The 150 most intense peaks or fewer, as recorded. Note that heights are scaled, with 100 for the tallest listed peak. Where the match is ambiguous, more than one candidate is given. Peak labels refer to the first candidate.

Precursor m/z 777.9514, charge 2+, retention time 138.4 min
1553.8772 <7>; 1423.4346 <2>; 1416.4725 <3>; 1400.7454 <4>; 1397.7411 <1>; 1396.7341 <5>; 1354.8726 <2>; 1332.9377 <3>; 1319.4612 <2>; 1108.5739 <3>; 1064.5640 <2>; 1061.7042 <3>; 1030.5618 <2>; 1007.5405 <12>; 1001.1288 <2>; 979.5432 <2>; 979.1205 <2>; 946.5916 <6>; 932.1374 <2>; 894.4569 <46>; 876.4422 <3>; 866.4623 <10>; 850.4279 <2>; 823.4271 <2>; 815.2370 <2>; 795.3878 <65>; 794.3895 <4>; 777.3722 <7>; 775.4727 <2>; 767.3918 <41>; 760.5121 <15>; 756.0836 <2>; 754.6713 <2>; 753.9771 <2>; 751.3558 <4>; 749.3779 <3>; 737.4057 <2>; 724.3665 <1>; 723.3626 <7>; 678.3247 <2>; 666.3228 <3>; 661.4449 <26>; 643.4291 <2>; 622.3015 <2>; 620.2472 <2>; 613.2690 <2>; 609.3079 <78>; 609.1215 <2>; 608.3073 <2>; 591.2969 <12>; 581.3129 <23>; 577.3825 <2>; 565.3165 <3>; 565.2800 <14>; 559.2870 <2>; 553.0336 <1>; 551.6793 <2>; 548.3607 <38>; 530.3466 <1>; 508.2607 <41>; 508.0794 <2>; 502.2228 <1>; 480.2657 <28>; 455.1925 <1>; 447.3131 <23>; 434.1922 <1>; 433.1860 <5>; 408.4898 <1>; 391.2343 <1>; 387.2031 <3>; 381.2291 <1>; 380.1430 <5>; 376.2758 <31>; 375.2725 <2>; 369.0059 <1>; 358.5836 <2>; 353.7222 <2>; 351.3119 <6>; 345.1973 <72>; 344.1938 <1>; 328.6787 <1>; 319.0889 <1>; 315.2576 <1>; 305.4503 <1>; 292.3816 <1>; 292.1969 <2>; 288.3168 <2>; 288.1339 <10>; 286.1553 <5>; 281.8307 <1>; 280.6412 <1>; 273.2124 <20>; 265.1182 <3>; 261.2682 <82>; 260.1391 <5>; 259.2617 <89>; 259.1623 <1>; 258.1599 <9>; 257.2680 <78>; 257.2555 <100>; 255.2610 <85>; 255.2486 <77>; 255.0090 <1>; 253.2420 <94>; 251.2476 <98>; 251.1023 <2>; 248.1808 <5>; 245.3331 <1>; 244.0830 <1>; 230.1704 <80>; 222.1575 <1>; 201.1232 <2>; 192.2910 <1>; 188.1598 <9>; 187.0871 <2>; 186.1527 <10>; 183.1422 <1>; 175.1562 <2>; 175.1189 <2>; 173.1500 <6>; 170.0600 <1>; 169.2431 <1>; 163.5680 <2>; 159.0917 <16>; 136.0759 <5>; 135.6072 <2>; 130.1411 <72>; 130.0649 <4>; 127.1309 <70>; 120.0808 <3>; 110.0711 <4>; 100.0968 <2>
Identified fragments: 376.2758 is y1 +K[+229.1629] | 447.3131 is y2 +A | 548.3607 is y3 +T | 661.4449 is y4 +I | 760.5121 is y5 +V | 946.5916 is y6 +W | 345.1973 is b1 +[+229.1629]-D | 508.2607 is b2 +Y | 609.3079 is b3 +T | 795.3878 is b4 +W | 894.4569 is b5 +V | 1007.5405 is b6 +I | 530.3466 is y3-H2O | 643.4291 is y4-H2O | 591.2969 is b3-H2O | 876.4422 is b5-H2O | 480.2657 is a2 | 581.3129 is a3 | 767.3918 is a4 | 866.4623 is a5 | 979.5432 is a6 | 387.2031 is internal-TWV | 136.0759 is imm(Y) | 159.0917 is imm(W) | 230.1704 is tag ion | 127.1309 is reporter ion | 130.1411 is reporter ion
Suggested sequence: [+229.1629]-DYTWVITAK[+229.1629], confident
Modified residues: a TMT 6/10/11-plex tag on the N-terminus and a TMT 6/10/11-plex tag on K9
Mass error: +1.5 ppm
Explained intensity: 45%
Cleavages seen: 8 of 8
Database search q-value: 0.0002
Taxon: Mytilus galloprovincialis

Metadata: The material is from Mytilus galloprovincialis. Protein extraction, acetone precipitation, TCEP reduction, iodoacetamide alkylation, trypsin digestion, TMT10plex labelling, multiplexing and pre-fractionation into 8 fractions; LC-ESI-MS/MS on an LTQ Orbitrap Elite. Protein digestion was performed with trypsin. MS used: LTQ Orbitrap Elite.